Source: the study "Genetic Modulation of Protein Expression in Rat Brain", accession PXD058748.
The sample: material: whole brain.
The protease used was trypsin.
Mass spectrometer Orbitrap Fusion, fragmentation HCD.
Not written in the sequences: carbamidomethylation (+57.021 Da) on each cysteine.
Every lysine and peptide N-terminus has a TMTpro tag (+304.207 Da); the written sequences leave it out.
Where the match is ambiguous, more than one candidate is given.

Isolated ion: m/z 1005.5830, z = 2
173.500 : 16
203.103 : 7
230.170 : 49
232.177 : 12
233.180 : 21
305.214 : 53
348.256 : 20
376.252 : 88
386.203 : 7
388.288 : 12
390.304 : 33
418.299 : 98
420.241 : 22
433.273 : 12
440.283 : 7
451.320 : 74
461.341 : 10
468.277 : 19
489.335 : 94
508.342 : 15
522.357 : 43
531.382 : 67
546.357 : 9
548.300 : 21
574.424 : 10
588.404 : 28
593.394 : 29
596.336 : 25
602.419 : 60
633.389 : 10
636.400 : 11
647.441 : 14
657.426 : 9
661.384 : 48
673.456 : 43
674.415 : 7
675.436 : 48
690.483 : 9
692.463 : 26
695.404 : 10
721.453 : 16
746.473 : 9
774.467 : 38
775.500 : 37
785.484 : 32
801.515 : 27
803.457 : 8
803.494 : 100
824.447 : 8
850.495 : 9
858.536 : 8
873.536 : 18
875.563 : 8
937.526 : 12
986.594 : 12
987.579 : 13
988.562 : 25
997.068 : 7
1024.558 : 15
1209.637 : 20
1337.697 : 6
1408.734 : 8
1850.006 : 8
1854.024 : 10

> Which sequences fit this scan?
- ALLAQGQSSEQAAK | 90%

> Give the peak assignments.
305.214 = tag ion, 348.256 = a1, 376.252 = b1, 451.320 = y1, 461.341 = a2, 489.335 = b2, 522.357 = y2, 574.424 = a3, 593.394 = y3, 602.419 = b3, 673.456 = b4, 721.453 = y4, 801.515 = b5, 850.495 = y5, 858.536 = b6, 937.526 = y6, 986.594 = b7, 997.068 = precursor-NH3^2+, 1024.558 = y7, 1209.637 = y9, 1337.697 = y10, 1408.734 = y11

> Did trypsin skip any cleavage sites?
It has none.

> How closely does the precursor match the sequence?
Calc. m/z 1005.5774, error +5.6 ppm.

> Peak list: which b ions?
b1, b2, b3, b4, b5, b6 and b7.

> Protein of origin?
Protein deacetylase HDAC6 (Hdac6, A0A8I6GM68), residues 933 to 946.